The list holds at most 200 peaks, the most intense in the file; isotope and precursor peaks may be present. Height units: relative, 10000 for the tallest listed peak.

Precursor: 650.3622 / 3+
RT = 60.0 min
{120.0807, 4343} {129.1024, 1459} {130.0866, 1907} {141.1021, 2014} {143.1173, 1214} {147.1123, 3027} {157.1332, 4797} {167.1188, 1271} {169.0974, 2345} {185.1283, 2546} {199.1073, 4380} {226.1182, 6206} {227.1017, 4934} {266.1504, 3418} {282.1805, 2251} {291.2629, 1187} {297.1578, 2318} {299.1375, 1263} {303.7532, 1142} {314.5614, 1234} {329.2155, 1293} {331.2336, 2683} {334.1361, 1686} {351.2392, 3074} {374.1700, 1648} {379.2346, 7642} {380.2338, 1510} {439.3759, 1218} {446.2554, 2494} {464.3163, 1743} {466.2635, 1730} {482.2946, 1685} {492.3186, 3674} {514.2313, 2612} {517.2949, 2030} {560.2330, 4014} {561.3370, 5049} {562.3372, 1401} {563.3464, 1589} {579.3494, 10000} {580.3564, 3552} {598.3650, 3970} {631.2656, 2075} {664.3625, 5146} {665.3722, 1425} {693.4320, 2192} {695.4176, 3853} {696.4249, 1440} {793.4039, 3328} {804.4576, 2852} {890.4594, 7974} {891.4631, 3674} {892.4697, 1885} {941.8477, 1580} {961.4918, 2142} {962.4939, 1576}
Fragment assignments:
147.1123 y1
331.2336 y3
446.2554 y4
517.2949 y5
664.3625 y6
793.4039 y7
890.4594 y8
961.4918 y9
185.1283 b2
282.1805 b3
379.2346 b4
563.3464 b6
129.1024 y1-H2O
130.0866 y1-NH3
167.1188 b2-H2O
157.1332 a2
351.2392 a4
266.1504 int PPA
334.1361 int FAD
374.1700 int PEF
482.2946 int PAILS
492.3186 int PPAIL
560.2330 int PEFAD
579.3494 int PPAILS
631.2656 int PEFADA
120.0807 imm F
580.3564 int PPAILS isotope
665.3722 y6 isotope
891.4631 y8 isotope
892.4697 y8 2nd isotope
962.4939 y9 isotope
Candidate: ALPPAILSPQAPEFADALK
Estimated probability: 99%
Calculated monoisotopic mass: 1948.0670 Da | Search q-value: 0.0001 | Peptide ends: one end was not made by the enzyme

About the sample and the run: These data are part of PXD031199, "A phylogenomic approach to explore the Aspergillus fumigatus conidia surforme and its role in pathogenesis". Sample conditions: material: conidial surface peptides (trypsin shaving); medium: potato dextrose agar. Digest: trypsin. The data come from Q Exactive HF.